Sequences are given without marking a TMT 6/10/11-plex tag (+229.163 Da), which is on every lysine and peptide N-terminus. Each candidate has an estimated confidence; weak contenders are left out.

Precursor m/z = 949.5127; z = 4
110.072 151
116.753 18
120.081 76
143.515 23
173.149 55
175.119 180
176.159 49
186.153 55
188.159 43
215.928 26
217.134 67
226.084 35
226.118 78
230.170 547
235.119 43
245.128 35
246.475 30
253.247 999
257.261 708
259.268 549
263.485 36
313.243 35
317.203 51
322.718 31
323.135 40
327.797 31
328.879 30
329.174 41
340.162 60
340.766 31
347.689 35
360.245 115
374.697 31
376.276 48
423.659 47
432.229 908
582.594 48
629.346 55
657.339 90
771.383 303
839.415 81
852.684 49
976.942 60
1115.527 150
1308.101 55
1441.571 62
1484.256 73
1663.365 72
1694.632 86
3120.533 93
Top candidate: SDPQNPFIFKSNKFQTLFENENGHIR (probable, 90%)
Mods: only the fixed ones; Molecular formula: C164[13C]12H267N42[15N]3O48; Monoisotopic mass: 3794.0149 Da; Precursor error: +1.8 ppm; Explained intensity: 40%; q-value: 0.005
Peak annotations: 110.072 [Imm-H] | 120.081 [Imm-F] | 175.119 [y1] | 230.170 [tag ion] | 317.203 [b1] | 340.162 [int. PQN] | 432.229 [b2] | 629.346 [a4] | 657.339 [b4] | 771.383 [b5] | 839.415 [y7] | 1115.527 [y9]

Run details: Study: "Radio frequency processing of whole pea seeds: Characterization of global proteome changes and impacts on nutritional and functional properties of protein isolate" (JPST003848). Sample species: Lathyrus oleraceus subsp. oleraceus. Recorded for this sample: material: seed protein isolate. Digestion protease: trypsin. Data acquired on Q Exactive.